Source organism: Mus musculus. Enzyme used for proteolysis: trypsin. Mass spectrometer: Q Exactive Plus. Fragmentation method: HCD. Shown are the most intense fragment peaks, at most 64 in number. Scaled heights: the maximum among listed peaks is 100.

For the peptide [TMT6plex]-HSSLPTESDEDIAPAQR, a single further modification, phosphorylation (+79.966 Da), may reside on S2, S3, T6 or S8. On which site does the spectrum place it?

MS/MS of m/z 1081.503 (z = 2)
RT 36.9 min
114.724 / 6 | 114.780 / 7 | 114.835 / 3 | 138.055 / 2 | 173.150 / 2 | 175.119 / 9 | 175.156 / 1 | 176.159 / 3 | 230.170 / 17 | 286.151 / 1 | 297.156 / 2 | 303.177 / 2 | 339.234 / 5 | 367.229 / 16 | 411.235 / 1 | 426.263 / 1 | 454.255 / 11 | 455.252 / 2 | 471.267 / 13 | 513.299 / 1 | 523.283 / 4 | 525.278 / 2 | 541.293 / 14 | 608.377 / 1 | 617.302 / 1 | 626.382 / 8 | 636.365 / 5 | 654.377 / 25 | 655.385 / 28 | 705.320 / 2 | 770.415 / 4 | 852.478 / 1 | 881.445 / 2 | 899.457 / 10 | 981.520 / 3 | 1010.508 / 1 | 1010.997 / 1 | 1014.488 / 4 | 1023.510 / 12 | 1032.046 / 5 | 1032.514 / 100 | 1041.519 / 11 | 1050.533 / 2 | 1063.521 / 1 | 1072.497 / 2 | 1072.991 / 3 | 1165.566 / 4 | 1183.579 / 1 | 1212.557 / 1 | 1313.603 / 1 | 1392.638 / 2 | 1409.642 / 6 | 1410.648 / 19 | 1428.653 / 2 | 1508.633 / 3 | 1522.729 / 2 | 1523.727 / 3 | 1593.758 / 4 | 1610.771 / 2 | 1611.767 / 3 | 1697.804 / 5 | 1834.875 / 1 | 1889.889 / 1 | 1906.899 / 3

The signal assigned to b6 at 852.478 and b7 at 981.520 is compatible with S8 and not with T6. S8, not S3, is consistent with b3 at 541.293, b4 at 654.377 and b7 at 981.520. The modification must be on S8, not on S2, to fit b3 at 541.293, b4 at 654.377 and b7 at 981.520. The site is S8, and the peptide is written [TMT6plex]-HSSLPTES[Phospho]DEDIAPAQR.

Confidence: very strong, 99%
Identified fragments:
y1	175.119
whole tag	230.170
y2-NH3	286.151
int. PAQ	297.156
y2	303.177
a1	339.234
b1	367.229
a2	426.263
y4	471.267
a3	513.299
b3-H2O	523.283
y5-NH3	525.278
b3	541.293
a4	626.382
b4-H2O	636.365
b4	654.377
y6	655.385
b11-H3PO4 2+	705.320
y7	770.415
b6	852.478
y8-H2O	881.445
y8	899.457
b7	981.520
y9	1014.488
p-H3PO4 2+	1032.514
b8-H3PO4	1050.533
p-H2O 2+	1072.497
p-NH3 2+	1072.991
b9-H3PO4	1165.566
y11-H3PO4	1212.557
y12-H3PO4	1313.603
b11-H3PO4	1409.642
y13-H3PO4	1410.648
y13	1508.633
b12-H3PO4	1522.729
y14-H3PO4	1523.727
b13-H3PO4	1593.758
y15-H3PO4	1610.771
y15-H3PO4 M+1	1611.767
y16-H3PO4	1697.804